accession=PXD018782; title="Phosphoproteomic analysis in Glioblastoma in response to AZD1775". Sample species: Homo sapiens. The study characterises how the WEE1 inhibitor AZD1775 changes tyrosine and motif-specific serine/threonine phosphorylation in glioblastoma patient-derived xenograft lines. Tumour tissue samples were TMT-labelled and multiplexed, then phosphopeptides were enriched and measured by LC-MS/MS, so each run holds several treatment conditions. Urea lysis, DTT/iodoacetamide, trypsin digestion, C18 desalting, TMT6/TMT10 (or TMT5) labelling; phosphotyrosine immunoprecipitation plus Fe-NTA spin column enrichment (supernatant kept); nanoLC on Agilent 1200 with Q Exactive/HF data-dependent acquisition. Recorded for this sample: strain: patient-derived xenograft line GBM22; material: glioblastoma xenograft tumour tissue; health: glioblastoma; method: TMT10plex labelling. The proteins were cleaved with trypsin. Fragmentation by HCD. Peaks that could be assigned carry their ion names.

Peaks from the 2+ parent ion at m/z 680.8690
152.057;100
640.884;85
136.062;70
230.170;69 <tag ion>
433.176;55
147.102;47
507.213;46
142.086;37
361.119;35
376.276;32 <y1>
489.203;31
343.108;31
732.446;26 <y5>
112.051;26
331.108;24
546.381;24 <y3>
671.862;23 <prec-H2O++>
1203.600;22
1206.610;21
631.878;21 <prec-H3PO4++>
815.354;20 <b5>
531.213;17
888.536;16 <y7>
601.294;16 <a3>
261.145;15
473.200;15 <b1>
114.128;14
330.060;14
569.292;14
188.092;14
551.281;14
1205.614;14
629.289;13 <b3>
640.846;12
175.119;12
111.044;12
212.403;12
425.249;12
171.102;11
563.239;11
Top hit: [TMT6plex]-Y[Phospho]GVGEGLK[TMT6plex]
Probability correct: 0.98
Mods: a TMT 6/10/11-plex tag on the N-terminus, phosphorylation on Y1 and a TMT 6/10/11-plex tag on K8
Chemical formula: C53[13C]8H100N11[15N]2O19P
Share of listed intensity explained: 25%
Bond coverage: 4 of 7
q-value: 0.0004
Species: Homo sapiens
Precursor neutral mass: 1359.723 Da
Residues the ladder does not order: G2-V3, G4-E5, G6-L7